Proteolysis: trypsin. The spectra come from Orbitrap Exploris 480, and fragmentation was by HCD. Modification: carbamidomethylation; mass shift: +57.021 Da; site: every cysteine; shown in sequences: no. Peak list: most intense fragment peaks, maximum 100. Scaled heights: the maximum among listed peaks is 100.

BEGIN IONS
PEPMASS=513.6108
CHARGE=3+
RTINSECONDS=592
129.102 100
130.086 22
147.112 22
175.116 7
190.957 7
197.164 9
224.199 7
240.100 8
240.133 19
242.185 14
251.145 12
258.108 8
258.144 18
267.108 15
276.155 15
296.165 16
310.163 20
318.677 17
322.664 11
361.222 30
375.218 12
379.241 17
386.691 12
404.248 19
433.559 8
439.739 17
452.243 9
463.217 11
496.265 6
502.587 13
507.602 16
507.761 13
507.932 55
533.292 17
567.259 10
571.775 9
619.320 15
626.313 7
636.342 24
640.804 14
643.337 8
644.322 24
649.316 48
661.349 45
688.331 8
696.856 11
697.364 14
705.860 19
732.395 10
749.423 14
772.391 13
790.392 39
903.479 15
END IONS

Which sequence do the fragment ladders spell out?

Taking the precursor at m/z 513.6108 with its charge of 3+, we get a neutral mass of 1537.811 Da.

The y ions, taken from the C-terminus, build up from water plus a proton (19.018):
y1 147.112: +128.094 = K
y2 276.155: +129.043 = E
y3 404.248: +128.093 = K
y4 533.292: +129.044 = E
y5 661.349: +128.057 = Q
y6 790.392: +129.043 = E
y7 903.479: +113.087 = L/I
Gap from the last y ion to MH+: 635.34 = a gap, not read here

Take a proton (1.007) as the start and read the b series from the N-terminus:
b2 242.185: +241.178 = a gap that could be K + L/I
b3 379.241: +137.056 = H
b5 636.342: +257.101 = a gap that could be A + W, or C(+57.02) + P, or E + Q
b6 749.423: +113.081 = L/I

So far the sequence reads {241.178}H{257.101}LEQEKEK, with masses in place of the unread parts. Read L as L or I.

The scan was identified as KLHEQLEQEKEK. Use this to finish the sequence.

241.178 Da is KL, whose residues add up to 241.179.
257.101 Da is EQ, whose residues add up to 257.101.
Calculated mass 1537.810 Da; observed 1537.811 Da.

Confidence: confident
Marked peaks:
- 129.102: y1-H2O
- 130.086: y1-NH3
- 147.112: y1
- 242.185: b2
- 258.108: internal-EQ
- 258.144: y2-H2O
- 267.108: internal-HE
- 276.155: y2
- 310.163: b5-NH3++
- 318.677: b5++
- 322.664: y5-NH3++
- 375.218: b6++
- 379.241: b3
- 386.691: y6-H2O++
- 404.248: y3
- 439.739: b7++
- 452.243: y7++
- 507.602: precursor-H2O+++
- 507.761: y8-NH3++
- 507.932: precursor-NH3+++
- 533.292: y4
- 619.320: b5-NH3
- 636.342: b5
- 640.804: y10-NH3++
- 643.337: y5-H2O
- 644.322: y5-NH3
- 649.316: y10++
- 661.349: y5
- 696.856: b11++
- 697.364: b11++ 13C
- 705.860: y11++
- 732.395: b6-NH3
- 749.423: b6
- 772.391: y6-H2O
- 790.392: y6
- 903.479: y7